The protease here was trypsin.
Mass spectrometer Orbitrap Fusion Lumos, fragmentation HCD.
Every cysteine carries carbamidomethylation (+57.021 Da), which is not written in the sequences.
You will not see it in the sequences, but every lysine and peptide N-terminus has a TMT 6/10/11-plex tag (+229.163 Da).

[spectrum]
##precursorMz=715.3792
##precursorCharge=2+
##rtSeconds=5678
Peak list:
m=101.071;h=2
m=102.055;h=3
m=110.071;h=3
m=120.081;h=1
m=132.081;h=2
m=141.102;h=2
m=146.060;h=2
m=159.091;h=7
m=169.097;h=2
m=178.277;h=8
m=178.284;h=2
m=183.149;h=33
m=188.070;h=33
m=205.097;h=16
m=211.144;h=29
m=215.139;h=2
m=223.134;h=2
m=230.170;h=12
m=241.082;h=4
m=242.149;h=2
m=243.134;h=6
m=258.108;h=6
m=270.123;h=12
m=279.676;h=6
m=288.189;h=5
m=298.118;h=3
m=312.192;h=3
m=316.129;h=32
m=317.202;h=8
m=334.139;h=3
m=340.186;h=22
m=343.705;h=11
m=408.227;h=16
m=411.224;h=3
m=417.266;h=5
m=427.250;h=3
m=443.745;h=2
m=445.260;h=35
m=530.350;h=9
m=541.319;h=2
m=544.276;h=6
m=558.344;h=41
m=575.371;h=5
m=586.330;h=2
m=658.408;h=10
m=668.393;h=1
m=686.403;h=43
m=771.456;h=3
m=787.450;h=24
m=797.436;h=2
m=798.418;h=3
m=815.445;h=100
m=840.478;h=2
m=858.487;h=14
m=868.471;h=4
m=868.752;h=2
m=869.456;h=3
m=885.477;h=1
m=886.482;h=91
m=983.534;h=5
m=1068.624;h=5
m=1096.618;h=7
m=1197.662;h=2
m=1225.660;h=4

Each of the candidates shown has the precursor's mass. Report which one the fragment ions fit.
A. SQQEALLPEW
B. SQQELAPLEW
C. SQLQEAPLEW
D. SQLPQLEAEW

Answer: C

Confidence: 99%
Assignments:
101.071: Imm-Q
102.055: Imm-E
141.102: internal AP-CO
159.091: Imm-W
169.097: internal AP
183.149: internal PL-CO
205.097: y1
211.144: internal PL
215.139: internal LE-CO
230.170: intact tag
242.149: internal QL
243.134: internal LE
258.108: internal QE
316.129: y2-H2O
317.202: b1
334.139: y2
340.186: internal PLE
411.224: internal EAPL
417.266: a2
427.250: b2-H2O
445.260: b2
530.350: a3
541.319: b3-NH3
544.276: y4
558.344: b3
658.408: a4
668.393: b4-H2O
686.403: b4
787.450: a5
797.436: b5-H2O
798.418: b5-NH3
815.445: b5
858.487: a6
868.471: b6-H2O
869.456: b6-NH3
886.482: b6
983.534: b7
1068.624: a8
1096.618: b8
1197.662: a9
1225.660: b9